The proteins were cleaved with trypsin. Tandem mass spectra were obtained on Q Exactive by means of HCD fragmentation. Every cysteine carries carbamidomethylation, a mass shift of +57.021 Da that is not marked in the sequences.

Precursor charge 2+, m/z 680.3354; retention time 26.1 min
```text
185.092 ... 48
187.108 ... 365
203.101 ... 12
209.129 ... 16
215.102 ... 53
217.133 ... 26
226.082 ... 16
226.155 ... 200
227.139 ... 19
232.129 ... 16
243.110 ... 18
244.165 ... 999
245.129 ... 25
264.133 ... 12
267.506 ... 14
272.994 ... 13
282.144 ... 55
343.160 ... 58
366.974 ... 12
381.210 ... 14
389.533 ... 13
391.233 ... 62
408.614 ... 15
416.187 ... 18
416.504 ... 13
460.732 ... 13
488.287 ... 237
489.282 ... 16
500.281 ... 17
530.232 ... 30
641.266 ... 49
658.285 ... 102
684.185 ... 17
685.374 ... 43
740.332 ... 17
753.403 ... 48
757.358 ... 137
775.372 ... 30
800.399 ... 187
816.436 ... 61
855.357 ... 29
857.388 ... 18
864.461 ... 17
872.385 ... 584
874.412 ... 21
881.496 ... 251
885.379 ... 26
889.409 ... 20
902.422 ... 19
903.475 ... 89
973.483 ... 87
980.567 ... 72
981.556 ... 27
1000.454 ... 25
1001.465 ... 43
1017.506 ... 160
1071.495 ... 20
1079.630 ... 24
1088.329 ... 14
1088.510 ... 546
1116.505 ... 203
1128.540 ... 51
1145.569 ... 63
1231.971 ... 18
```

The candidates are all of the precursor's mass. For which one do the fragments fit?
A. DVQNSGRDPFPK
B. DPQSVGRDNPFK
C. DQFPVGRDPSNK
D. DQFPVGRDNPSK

A fits best. b and y ions with a match: 12 for A, 1 for B, 1 for C and 1 for D.

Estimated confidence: confident, 99%
Peak labels: 187.108: a2 | 215.102: b2 | 217.133: int. PF-CO | 226.155: y2-H2O | 227.139: y2-NH3 | 243.110: int. QN | 244.165: y2 | 245.129: int. PF | 343.160: b3 | 391.233: y3 | 416.187: int. SGRD | 488.287: y4 | 740.332: b7-NH3 | 757.358: b7 | 816.436: y7 | 855.357: b8-NH3 | 872.385: b8 | 903.475: y8 | 1017.506: y9 | 1088.510: a10 | 1116.505: b10 | 1128.540: y10-NH3 | 1145.569: y10